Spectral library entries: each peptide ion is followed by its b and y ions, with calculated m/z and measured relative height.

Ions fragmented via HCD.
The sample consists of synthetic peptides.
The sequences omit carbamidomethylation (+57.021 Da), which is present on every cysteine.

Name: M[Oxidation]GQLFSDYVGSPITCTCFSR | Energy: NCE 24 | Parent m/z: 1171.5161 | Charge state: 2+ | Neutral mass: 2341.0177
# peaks
  (175.119 5.0) [y1]
  (205.064 3.0) [b2]
  (262.151 7.0) [y2]
  (333.123 26.0) [b3]
  (409.219 4.0) [y3]
  (446.207 20.0) [b4]
  (569.250 8.0) [y4]
  (593.275 22.0) [b5]
  (670.298 12.0) [y5]
  (680.307 5.0) [b6]
  (795.334 13.0) [b7]
  (830.328 14.0) [y6]
  (931.376 36.0) [y7]
  (948.916 2.0) [y16 2+]
  (958.398 17.0) [b8]
  (1044.460 2.0) [y8]
  (1057.466 38.0) [b9]
  (1069.488 2.0) [y18 2+]
  (1114.487 7.0) [b10]
  (1141.513 82.0) [y9]
  (1201.519 19.0) [b11]
  (1228.545 21.0) [y10]
  (1285.566 100.0) [y11]
  (1384.635 27.0) [y12]
  (1411.656 5.0) [b13]
  (1547.698 14.0) [y13]
  (1662.725 10.0) [y14]
  (1749.757 24.0) [y15]
  (1896.825 11.0) [y16]

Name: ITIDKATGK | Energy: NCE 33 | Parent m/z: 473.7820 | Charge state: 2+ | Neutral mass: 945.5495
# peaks
  (147.113 59.8) [y1]
  (204.134 16.3) [y2]
  (215.139 100.0) [b2]
  (305.182 32.6) [y3]
  (366.716 16.3) [y7 2+]
  (376.219 40.2) [y4]
  (417.240 35.9) [y8 2+]
  (504.314 40.2) [y5]
  (619.341 79.3) [y6]
  (732.425 94.6) [y7]
  (833.473 64.1) [y8]

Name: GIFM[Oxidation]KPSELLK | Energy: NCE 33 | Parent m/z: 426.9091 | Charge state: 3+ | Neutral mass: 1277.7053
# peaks
  (147.113 53.0) [y1]
  (171.113 23.0) [b2]
  (260.197 27.0) [y2]
  (318.181 2.0) [b3]
  (343.708 4.0) [y6 2+]
  (373.281 15.0) [y3]
  (407.755 11.0) [y7 2+]
  (481.273 15.0) [y8 2+]
  (502.324 7.0) [y4]
  (554.807 15.0) [y9 2+]
  (589.356 10.0) [y5]
  (686.408 100.0) [y6]
  (814.503 37.0) [y7]
  (961.539 1.0) [y8]

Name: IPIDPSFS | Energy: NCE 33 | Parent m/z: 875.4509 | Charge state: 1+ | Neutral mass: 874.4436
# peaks
  (211.144 41.0) [b2]
  (253.118 20.0) [y2]
  (324.228 7.0) [b3]
  (340.150 6.0) [y3]
  (437.203 100.0) [y4]
  (439.255 88.0) [b4]
  (536.308 3.0) [b5]
  (552.230 29.0) [y5]
  (623.340 10.0) [b6]
  (762.367 34.0) [y7]
  (770.408 6.0) [b7]

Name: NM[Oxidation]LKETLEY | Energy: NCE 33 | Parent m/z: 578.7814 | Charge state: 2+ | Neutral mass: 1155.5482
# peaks
  (182.081 100.0) [y1]
  (262.086 42.0) [b2]
  (311.124 6.0) [y2]
  (367.181 5.0) [b6 2+]
  (375.170 15.0) [b3]
  (488.244 4.0) [b8 2+]
  (503.265 2.0) [b4]
  (632.307 10.0) [b5]
  (733.355 25.0) [b6]
  (846.439 22.0) [b7]
  (895.477 9.0) [y7]
  (975.482 14.0) [b8]

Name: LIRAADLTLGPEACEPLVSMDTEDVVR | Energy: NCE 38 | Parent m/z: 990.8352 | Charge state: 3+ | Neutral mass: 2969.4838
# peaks
  (175.119 76.0) [y1]
  (227.175 9.0) [b2]
  (274.187 13.0) [y2]
  (373.256 56.0) [y3]
  (383.277 10.0) [b3]
  (454.314 3.0) [b4]
  (488.283 22.0) [y4]
  (525.351 7.0) [b5]
  (617.325 6.0) [y5]
  (640.378 100.0) [b6]
  (718.373 73.0) [y6]
  (753.462 15.0) [b7]
  (833.400 26.0) [y7]
  (854.509 32.0) [b8]
  (964.440 18.0) [y8]
  (967.594 39.0) [b9]
  (1024.615 55.0) [b10]
  (1051.472 88.0) [y9]
  (1150.541 50.0) [y10]
  (1250.710 21.0) [b12]
  (1263.625 12.0) [y11]
  (1321.747 7.0) [b13]
  (1360.678 63.0) [y12]
  (1489.720 5.0) [y13]
  (1610.821 6.0) [b15]

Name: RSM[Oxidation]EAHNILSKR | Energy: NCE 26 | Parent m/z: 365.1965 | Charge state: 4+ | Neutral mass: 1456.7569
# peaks
  (175.119 13.0) [y1]
  (195.627 4.0) [y3 2+]
  (196.092 5.0) [b3 2+]
  (244.140 7.0) [b2]
  (252.169 2.0) [y4 2+]
  (260.613 4.0) [b4 2+]
  (289.843 9.0) [y7 3+]
  (303.214 10.0) [y2]
  (313.523 16.0) [y8 3+]
  (364.661 13.0) [b6 2+]
  (390.246 100.0) [y3]
  (391.176 11.0) [b3]
  (421.682 95.0) [b7 2+]
  (434.262 45.0) [y7 2+]
  (434.559 2.0) [y11 3+]
  (469.780 11.0) [y8 2+]
  (478.224 48.0) [b8 2+]
  (503.330 18.0) [y4]
  (520.218 19.0) [b4]
  (534.301 6.0) [y9 2+]
  (591.255 4.0) [b5]
  (616.414 4.0) [y5]
  (728.314 2.0) [b6]
  (730.457 7.0) [y6]
  (842.357 1.0) [b7]

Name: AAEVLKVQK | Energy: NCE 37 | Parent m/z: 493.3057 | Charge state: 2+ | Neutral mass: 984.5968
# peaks
  (143.081 100.0) [b2]
  (147.113 23.0) [y1]
  (272.124 60.0) [b3]
  (275.171 23.0) [y2]
  (308.213 3.0) [y5 2+]
  (356.224 8.0) [b7 2+]
  (357.747 9.0) [y6 2+]
  (371.193 12.0) [b4]
  (374.240 45.0) [y3]
  (457.787 12.0) [y8 2+]
  (502.335 41.0) [y4]
  (615.419 65.0) [y5]
  (711.440 5.0) [b7]
  (714.487 44.0) [y6]
  (839.499 1.0) [b8]
  (843.530 25.0) [y7]
  (914.567 5.0) [y8]

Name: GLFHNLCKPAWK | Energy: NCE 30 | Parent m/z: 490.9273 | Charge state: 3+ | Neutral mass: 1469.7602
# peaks
  (147.113 42.0) [y1]
  (171.113 22.0) [b2]
  (251.145 16.0) [y4 2+]
  (333.192 34.0) [y2]
  (395.207 4.0) [y6 2+]
  (404.229 7.0) [y3]
  (451.749 5.0) [y7 2+]
  (455.240 5.0) [b4]
  (501.282 100.0) [y4]
  (508.771 18.0) [y8 2+]
  (569.283 22.0) [b5]
  (577.300 73.0) [y9 2+]
  (629.377 16.0) [y5]
  (650.835 91.0) [y10 2+]
  (682.367 23.0) [b6]
  (789.408 20.0) [y6]
  (842.398 26.0) [b7]
  (902.492 6.0) [y7]
  (1016.535 28.0) [y8]

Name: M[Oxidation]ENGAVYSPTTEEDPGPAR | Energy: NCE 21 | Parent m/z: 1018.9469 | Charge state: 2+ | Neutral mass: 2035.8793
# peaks
  (175.119 5.0) [y1]
  (277.085 11.0) [b2]
  (343.209 3.0) [y3]
  (391.128 9.0) [b3]
  (400.230 2.0) [y4]
  (448.150 8.0) [b4]
  (497.283 100.0) [y5]
  (519.187 36.0) [b5]
  (612.310 11.0) [y6]
  (618.255 61.0) [b6]
  (741.353 8.0) [y7]
  (781.319 38.0) [b7]
  (868.351 39.0) [b8]
  (870.395 11.0) [y8]
  (880.908 9.0) [y17 2+]
  (945.429 2.0) [y18 2+]
  (965.403 4.0) [b9]
  (971.443 8.0) [y9]
  (1066.451 3.0) [b10]
  (1072.491 3.0) [y10]
  (1167.499 4.0) [b11]
  (1169.543 89.0) [y11]
  (1256.575 83.0) [y12]
  (1296.541 3.0) [b12]
  (1419.639 85.0) [y13]
  (1425.584 4.0) [b13]
  (1518.707 30.0) [y14]
  (1540.611 30.0) [b14]
  (1589.744 4.0) [y15]
  (1646.766 7.0) [y16]
  (1760.809 2.0) [y17]
  (1862.775 1.0) [b18]